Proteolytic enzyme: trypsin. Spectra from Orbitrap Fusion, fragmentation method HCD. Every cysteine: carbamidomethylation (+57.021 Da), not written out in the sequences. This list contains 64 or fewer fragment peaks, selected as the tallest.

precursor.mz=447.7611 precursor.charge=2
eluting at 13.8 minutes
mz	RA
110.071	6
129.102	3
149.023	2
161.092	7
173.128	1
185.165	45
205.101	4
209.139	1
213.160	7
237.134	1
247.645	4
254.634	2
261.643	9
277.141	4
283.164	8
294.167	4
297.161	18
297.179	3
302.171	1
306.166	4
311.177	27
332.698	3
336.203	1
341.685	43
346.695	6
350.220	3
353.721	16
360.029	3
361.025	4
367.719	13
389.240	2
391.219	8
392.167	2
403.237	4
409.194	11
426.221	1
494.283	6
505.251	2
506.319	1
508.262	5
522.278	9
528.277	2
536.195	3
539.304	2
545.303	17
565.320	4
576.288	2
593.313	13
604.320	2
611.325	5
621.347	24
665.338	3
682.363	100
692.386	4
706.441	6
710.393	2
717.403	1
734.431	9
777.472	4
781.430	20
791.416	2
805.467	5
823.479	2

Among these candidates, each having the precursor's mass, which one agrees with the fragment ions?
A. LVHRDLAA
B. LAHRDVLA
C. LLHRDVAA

The answer is LVHRDLAA, option A. b and y ions with a match: 15 for A, 9 for B and 7 for C.

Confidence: 0.99
Annotation:
* 682.363 = y6
* 185.165 = a2
* 341.685 = y6++
* 311.177 = b5++
* 621.347 = b5
* 781.430 = y7
* 545.303 = y5
* 367.719 = b6++
* 409.194 = internal HRD
* 522.278 = internal HRDL
* 734.431 = b6
* 391.219 = y7++
* 161.092 = y2
* 213.160 = b2
* 110.071 = H immonium
* 805.467 = b7
* 508.262 = internal VHRD
* 294.167 = internal HR
* 403.237 = b7++
* 777.472 = a7
* 665.338 = y6-NH3
* 350.220 = b3
* 604.320 = b5-NH3
* 528.277 = y5-NH3
* 717.403 = b6-NH3
* 302.171 = b5-H2O++
* 237.134 = internal VH
* 506.319 = b4
* 209.139 = internal VH-CO